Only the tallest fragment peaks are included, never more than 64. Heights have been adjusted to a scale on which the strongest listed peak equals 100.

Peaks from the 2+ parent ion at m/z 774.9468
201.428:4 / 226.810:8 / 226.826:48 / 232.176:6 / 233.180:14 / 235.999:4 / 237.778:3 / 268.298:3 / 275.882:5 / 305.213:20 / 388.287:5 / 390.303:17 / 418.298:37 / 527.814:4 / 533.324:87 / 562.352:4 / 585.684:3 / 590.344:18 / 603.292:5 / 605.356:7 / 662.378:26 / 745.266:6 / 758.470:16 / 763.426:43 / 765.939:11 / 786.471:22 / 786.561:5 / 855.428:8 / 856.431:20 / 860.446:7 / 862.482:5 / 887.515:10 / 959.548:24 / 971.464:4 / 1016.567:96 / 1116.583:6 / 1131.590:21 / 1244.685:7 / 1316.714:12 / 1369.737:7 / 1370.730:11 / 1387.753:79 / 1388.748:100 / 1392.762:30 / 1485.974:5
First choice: (+304.21)-LDGPVTGN(-17.03)GK(+304.21) [more likely than not]
Measured neutral mass: 1547.879 Da
Interpreted peaks: 605.356 y3 +N(-17.03)GK(+304.21), 662.378 y4 +G, 763.426 y5 +T, 959.548 y7 +PV, 1016.567 y8 +G, 1131.590 y9 +D, 418.298 b1 +(+304.21)-L, 533.324 b2 +D, 590.344 b3 +G, 786.471 b5 +PV, 887.515 b6 +T, 390.303 a1, 562.352 a3, 758.470 a5, 765.939 precursor-H2O(2+), 305.213 cleaved tag

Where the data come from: The digest was prepared with trypsin. The experiment used Orbitrap Fusion Lumos as its mass spectrometer.